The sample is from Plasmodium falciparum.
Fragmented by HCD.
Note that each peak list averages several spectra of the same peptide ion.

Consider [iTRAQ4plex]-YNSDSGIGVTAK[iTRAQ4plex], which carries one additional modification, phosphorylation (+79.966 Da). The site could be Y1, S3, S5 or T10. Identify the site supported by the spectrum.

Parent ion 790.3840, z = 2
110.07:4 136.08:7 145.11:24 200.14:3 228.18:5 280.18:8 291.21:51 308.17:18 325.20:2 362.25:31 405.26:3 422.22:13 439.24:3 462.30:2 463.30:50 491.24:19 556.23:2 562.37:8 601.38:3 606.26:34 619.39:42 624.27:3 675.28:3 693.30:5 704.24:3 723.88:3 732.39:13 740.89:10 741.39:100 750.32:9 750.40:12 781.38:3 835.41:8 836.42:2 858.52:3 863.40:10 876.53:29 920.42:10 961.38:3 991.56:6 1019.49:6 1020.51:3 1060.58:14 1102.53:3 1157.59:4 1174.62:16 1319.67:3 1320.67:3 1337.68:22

Answer: S3 ([iTRAQ4plex]-YNS[Phospho]DSGIGVTAK[iTRAQ4plex]). S3, not Y1, is consistent with b1+ at 308.17 and b2+ at 422.22. The assignment to S3 agrees with b4+ at 704.24, y8+ at 876.53 and y9+ at 991.56, while the assignment to S5 does not. On the basis of y3+ at 463.30, y5+ at 619.39 and y8+ at 876.53, the site that fits is S3, not T10.

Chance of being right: 99%
Labelled peaks:
- parent-H3PO4++, 741.39
- y1+, 291.21
- y3+, 463.30
- y5+, 619.39
- b4-H3PO4+, 606.26
- y2+, 362.25
- y8+, 876.53
- tag ion, 145.11
- b3-H3PO4+, 491.24
- b1+, 308.17
- y11-H3PO4+, 1174.62
- y10-H3PO4+, 1060.58
- b2+, 422.22
- b8-H3PO4+, 920.42
- b7-H3PO4+, 863.40
- b6-H3PO4+, 750.32
- y4+, 562.37
- a1+, 280.18
- imm(Y), 136.08
- y9+, 991.56
- b9-H3PO4+, 1019.49
- b5-H3PO4+, 693.30
- parent-H2O++, 781.38
- y8-H2O+, 858.52
- b7+, 961.38
- b9-H3PO4+ isotope, 1020.51
- b4+, 704.24
- y5-H2O+, 601.38